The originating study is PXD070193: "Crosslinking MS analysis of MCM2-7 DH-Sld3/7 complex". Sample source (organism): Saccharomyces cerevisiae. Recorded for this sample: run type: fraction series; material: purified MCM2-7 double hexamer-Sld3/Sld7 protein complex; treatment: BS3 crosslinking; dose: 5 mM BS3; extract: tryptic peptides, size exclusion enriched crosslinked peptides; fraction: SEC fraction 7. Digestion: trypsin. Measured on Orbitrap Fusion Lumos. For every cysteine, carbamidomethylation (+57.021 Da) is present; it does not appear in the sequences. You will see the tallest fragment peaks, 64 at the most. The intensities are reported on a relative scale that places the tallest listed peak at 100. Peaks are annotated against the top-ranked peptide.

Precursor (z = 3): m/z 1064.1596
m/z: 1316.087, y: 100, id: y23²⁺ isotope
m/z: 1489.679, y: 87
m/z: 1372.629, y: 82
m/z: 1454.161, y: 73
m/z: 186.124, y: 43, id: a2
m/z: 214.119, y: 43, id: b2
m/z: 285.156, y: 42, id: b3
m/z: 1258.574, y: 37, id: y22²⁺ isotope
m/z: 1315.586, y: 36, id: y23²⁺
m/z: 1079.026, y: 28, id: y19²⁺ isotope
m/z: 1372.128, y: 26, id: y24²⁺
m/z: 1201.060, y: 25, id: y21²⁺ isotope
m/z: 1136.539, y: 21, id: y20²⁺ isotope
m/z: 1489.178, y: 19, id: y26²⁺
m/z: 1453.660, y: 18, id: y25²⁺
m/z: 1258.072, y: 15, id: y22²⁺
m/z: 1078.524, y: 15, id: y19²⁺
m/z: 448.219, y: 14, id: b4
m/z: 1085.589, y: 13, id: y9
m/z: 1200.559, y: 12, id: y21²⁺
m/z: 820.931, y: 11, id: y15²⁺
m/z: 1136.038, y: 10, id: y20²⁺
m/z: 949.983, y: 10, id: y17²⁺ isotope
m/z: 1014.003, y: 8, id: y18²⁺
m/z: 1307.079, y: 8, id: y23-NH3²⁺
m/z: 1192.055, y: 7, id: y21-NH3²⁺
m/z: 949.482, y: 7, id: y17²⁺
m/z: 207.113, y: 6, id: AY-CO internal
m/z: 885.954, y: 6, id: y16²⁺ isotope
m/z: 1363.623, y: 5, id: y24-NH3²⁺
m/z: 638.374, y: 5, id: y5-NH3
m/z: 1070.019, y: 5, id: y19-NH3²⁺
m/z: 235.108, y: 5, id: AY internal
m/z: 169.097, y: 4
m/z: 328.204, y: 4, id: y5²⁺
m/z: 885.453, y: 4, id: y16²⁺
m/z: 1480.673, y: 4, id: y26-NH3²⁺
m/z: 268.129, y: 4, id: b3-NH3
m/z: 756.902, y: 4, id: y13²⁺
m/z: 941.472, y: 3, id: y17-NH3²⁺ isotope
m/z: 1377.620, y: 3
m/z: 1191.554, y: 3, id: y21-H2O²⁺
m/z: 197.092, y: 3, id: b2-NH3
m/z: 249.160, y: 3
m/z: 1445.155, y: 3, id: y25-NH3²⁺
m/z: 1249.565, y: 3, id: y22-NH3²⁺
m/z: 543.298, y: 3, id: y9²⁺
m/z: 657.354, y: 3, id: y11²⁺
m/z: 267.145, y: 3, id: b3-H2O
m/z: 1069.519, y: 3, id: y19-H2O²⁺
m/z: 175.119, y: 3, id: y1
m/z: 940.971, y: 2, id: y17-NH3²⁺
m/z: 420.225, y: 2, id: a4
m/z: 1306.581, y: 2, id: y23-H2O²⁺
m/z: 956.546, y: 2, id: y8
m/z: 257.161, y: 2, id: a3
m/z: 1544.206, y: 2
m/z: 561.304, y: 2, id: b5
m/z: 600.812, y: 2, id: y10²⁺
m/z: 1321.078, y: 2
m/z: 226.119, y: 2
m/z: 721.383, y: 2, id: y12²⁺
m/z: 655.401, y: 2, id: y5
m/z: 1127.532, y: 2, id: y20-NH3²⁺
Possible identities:
1. NVAYIDDEDEEQEGAAQLDEMGLPVQRR, 99%
PTMs: none | Chemical formula: C132H208N38O52S | Calculated mass: 3189.4521 Da | Error: +1.5 ppm | Matched intensity: 72% | Bond coverage: 20 of 27 | Source protein: DNA replication licensing factor MCM2 (MCM2, P29469) | Organism: Saccharomyces cerevisiae | Order taken from the database: N1-V2, G14-A15, M21-L23, P24-R27